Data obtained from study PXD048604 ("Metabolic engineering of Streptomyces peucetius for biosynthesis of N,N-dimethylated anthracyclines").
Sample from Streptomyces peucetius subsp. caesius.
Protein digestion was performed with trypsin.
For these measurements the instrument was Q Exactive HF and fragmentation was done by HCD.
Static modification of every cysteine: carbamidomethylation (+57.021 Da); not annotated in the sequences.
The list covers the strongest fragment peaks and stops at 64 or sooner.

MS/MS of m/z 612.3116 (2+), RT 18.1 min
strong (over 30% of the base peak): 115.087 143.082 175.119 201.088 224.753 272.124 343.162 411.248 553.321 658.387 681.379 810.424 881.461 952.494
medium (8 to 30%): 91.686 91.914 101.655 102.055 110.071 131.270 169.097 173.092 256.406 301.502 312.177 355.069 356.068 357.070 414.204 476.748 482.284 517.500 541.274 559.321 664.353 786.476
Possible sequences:
* AAEAAEQAAVHR (confidence 0.99)
PTMs: none
Molecular formula: C50H82N18O18
Error: +2.6 ppm
Cleavages seen: 10 of 11
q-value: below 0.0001
Observed mass: 1222.609 Da
Order not fixed by the main ion series: none
Fragment annotation: imm(E) (102.055); imm(H) (110.071); a2 (115.087); b2 (143.082); internal AE-CO (173.092); y1 (175.119); internal AE (201.088); b3 (272.124); y2 (312.177); b4 (343.162); y3 (411.248); b5 (414.204); y9^2 (476.748); y4 (482.284); y10^2 (541.274); y5 (553.321); y6-NH3 (664.353); y6 (681.379); y7 (810.424); y8 (881.461); y9 (952.494)